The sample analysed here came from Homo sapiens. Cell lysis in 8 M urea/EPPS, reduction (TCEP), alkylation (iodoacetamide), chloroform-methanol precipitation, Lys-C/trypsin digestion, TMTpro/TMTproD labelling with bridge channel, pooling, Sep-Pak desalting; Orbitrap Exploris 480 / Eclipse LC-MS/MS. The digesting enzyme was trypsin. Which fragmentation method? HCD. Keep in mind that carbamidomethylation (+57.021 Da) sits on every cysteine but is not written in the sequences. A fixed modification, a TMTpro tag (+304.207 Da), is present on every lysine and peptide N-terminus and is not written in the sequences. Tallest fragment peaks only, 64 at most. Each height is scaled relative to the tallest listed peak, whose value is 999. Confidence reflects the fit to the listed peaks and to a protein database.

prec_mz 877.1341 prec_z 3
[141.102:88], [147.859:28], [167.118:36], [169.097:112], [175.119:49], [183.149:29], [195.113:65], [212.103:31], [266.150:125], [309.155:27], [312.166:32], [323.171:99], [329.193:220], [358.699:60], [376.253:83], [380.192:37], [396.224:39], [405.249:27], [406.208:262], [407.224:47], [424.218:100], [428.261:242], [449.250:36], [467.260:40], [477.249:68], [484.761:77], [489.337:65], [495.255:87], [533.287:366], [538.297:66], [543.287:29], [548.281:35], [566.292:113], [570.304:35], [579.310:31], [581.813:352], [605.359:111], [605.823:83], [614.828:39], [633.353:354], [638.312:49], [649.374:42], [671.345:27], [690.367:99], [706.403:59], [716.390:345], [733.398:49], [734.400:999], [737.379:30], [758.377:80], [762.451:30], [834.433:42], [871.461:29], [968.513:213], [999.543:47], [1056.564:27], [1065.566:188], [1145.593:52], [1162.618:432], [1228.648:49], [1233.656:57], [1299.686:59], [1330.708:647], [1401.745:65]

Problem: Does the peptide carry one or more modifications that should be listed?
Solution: No, none to report.

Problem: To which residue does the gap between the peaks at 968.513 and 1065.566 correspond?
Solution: The gap equals 97.053 and corresponds to proline (P), which has a residue mass of 97.053.

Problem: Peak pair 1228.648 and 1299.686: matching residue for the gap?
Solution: The spacing of 71.038 matches alanine (A), whose residue mass is 71.037.

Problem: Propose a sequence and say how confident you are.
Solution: GDGVTPPAGTAAPAPPPLSQDVPGR
How sure: very high

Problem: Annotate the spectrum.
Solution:
int PA-CO	141.102
int PP-CO	167.118
int PA	169.097
y1	175.119
int PP	195.113
int PPA	266.150
y3-NH3	312.166
int PPAG	323.171
y3	329.193
int PPPL	405.249
int PPAGT	424.218
y4	428.261
y9²⁺	484.761
int PPAGTA	495.255
y10²⁺	533.287
y5	543.287
y11²⁺	581.813
a4	605.359
b4	633.353
int PPLSQD	638.312
y6	671.345
a5	706.403
b5-H2O	716.390
b5	734.400
y7	758.377
y8	871.461
y9	968.513
b8	999.543
b9	1056.564
y10	1065.566
y11-NH3	1145.593
y11	1162.618
b11	1228.648
y12	1233.656
b12	1299.686
y13	1330.708
y14	1401.745

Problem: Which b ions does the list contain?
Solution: b4, b5, b8, b9, b11 and b12.